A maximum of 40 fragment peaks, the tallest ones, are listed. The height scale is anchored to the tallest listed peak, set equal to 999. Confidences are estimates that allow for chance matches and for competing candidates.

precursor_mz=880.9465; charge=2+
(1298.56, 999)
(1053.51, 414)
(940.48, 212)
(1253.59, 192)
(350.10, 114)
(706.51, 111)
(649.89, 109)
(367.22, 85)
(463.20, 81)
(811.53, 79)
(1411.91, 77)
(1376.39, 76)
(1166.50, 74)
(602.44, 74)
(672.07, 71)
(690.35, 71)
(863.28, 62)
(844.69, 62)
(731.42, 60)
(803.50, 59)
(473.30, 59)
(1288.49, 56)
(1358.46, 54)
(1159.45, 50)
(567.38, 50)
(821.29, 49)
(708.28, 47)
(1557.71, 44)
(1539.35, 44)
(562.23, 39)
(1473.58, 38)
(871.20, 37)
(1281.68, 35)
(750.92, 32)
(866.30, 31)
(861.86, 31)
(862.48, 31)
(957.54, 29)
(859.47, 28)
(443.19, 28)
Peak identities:
y(4)	473.30
y(5) +E	602.44
y(6) +E	731.42
y(8) +LL	957.54
y(11) +PDE	1298.56
y(11)^2	649.89
y(12) +I	1411.91
y(12)^2	706.51
b(3) +SYV	350.10
b(4) +I	463.20
b(10)	1159.45
b(11) +E	1288.49
b(13) +GQ	1473.58
y(8)-17	940.48
y(11)-17	1281.68
Leading candidate: SYVIPDELLEEGQLR
P(correct): 90%
Modified residues: none
Monoisotopic mass: 1759.8992 Da
Precursor error: -11.8 ppm
Bonds covered: 7 of 14
Protein: Cytochrome c oxidase subunit 2 (COX2, P00410)
Position in protein: 145-159
Measured neutral mass: 1759.878 Da
Termini: one end was not made by the enzyme

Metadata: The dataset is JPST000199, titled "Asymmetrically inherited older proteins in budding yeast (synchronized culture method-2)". The sample material stems from Saccharomyces cerevisiae. The sample: run type: fraction series; material: daughter cells; time: one synchronized cell cycle from virgin G1 cells; fraction: 2. The proteins had been digested by trypsin. Which instrument? LTQ Orbitrap. Fragments were measured at unit resolution, so match them within 0.5 m/z.